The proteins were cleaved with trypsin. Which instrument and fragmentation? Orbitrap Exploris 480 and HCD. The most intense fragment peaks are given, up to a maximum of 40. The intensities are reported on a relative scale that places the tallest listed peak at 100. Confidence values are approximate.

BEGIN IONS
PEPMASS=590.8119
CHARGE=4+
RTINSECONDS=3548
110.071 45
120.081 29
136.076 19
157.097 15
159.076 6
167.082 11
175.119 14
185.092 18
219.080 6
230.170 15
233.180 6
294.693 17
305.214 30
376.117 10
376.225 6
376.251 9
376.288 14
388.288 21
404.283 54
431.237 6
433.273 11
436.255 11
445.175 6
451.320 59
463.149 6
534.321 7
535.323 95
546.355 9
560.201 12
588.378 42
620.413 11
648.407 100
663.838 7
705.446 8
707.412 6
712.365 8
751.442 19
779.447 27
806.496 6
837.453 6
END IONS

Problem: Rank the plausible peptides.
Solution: [TMTpro]-VMLMASPSMEDLYHK[TMTpro] [99%]

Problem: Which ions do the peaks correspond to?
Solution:
110.071 immonium H
136.076 immonium Y
157.097 internal-SP-CO
159.076 internal-AS
167.082 internal-SP-H2O
185.092 internal-SP
219.080 internal-SM
294.693 y2++
305.214 whole tag
376.117 internal-MED
376.225 y3++
376.288 a1+
404.283 b1+
445.175 internal-PSME
451.320 y1+
463.149 internal-SMED
535.323 b2+
560.201 internal-PSMED
588.378 y2+
620.413 a3+
648.407 b3+
663.838 y8++
712.365 y9++
751.442 y3+
779.447 b4+

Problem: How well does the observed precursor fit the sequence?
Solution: The theoretical value, m/z 590.8132, yields a relative error of -2.1 ppm.

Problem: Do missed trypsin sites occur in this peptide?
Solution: Count: 0.

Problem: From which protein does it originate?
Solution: Cell division cycle and apoptosis regulator protein 1 (CCAR1, Q8IX12), residues 449 to 463.

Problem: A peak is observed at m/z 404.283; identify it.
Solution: Peak m/z 404.283 -> b1+: the first residue (V), charge 1+.